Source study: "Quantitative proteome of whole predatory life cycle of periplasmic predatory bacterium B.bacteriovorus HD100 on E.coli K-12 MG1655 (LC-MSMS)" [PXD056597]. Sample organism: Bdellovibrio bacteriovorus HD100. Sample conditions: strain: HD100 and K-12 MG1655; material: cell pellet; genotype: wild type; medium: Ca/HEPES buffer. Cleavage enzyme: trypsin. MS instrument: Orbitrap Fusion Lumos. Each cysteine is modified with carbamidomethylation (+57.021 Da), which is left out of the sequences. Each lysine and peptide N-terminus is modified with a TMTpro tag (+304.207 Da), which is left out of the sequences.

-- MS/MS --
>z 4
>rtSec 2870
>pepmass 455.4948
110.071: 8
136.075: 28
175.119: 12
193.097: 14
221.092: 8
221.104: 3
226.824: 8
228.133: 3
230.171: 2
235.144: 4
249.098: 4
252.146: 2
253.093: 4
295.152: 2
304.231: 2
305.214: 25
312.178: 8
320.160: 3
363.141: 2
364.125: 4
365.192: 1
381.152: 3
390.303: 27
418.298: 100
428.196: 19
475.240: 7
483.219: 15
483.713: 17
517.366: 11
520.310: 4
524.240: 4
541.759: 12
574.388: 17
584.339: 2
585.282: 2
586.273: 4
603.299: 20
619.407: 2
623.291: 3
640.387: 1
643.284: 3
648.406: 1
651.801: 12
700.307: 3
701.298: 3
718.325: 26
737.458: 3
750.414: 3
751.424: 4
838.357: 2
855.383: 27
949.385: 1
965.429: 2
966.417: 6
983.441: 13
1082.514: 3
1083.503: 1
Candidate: LVGYVQHDQYHR (prob. 0.99)
Modified residues: only the fixed ones
Precursor mass error: +0.2 ppm
Intensity explained: 89%
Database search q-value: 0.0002
Neutral mass: 1817.950 Da
Peaks accounted for: imm. H at 110.071; imm. Y at 136.075; y1 at 175.119; GY-CO internal at 193.097; GY internal at 221.092; VQ internal at 228.133; HD internal at 253.093; y2-NH3 at 295.152; whole tag at 305.214; y2 at 312.178; VGY internal at 320.160; VQH internal at 365.192; QHD internal at 381.152; a1 at 390.303; b1 at 418.298; y6²⁺ at 428.196; y3 at 475.240; y7-H2O²⁺ at 483.219; y7-NH3²⁺ at 483.713; b2 at 517.366; y8²⁺ at 541.759; b3 at 574.388; y4-NH3 at 586.273; y4 at 603.299; y9²⁺ at 623.291; y10-NH3²⁺ at 643.284; y10²⁺ at 651.801; y5-NH3 at 701.298; y5 at 718.325; b4 at 737.458; y6-NH3 at 838.357; y6 at 855.383; y7-H2O at 965.429; y7-NH3 at 966.417; y7 at 983.441; y8 at 1082.514